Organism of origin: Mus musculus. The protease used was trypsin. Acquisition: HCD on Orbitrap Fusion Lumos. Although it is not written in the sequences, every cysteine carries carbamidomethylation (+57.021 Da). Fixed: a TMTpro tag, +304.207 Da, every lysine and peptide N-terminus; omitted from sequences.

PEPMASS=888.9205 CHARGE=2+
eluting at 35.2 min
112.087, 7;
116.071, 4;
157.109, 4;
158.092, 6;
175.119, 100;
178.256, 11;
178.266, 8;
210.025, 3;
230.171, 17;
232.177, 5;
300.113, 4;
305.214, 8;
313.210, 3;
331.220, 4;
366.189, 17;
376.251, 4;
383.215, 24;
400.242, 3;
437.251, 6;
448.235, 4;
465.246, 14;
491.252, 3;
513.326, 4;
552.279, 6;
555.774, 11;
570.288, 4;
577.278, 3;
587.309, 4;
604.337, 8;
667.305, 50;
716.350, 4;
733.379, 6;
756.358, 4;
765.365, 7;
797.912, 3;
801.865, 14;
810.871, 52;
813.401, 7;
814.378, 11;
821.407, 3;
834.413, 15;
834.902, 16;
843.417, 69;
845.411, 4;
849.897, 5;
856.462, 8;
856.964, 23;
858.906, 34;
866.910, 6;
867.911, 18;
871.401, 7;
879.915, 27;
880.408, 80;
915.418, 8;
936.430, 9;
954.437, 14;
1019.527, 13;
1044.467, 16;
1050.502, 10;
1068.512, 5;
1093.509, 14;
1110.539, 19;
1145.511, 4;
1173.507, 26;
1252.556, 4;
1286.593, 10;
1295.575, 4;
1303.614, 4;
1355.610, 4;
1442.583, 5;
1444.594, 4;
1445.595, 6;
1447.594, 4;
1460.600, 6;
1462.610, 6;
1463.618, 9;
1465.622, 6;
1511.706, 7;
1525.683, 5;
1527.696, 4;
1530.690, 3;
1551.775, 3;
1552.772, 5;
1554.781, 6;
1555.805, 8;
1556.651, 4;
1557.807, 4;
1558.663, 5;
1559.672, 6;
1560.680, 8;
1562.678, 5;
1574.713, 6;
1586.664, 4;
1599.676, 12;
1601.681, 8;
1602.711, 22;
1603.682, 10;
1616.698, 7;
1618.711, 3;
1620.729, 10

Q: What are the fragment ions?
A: 175.12 [y1] | 331.22 [y2] | 491.25 [y3] | 604.34 [y4] | 733.38 [y5] | 1110.54 [y8] | 555.77 [y8++] | 465.25 [b1] | 552.28 [b2] | 667.31 [b3] | 814.38 [b4] | 915.42 [b5] | 1044.47 [b6] | 1173.51 [b7] | 1286.59 [b8] | 1602.71 [b10] | 801.87 [b10++] | 157.11 [y1-H2O] | 158.09 [y1-NH3] | 313.21 [y2-H2O] | 587.31 [y4-NH3] | 716.35 [y5-NH3] | 1093.51 [y8-NH3] | 1295.58 [y10-NH3] | 437.25 [a1] | 1145.51 [a7] | 879.92 [p-H2O++] | 880.41 [p-NH3++] | 112.09 [immonium R-NH3] | 305.21 [tag ion]

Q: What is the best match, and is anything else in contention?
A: CSDFTEEICRR
Certainty: very high
Also possible: nothing close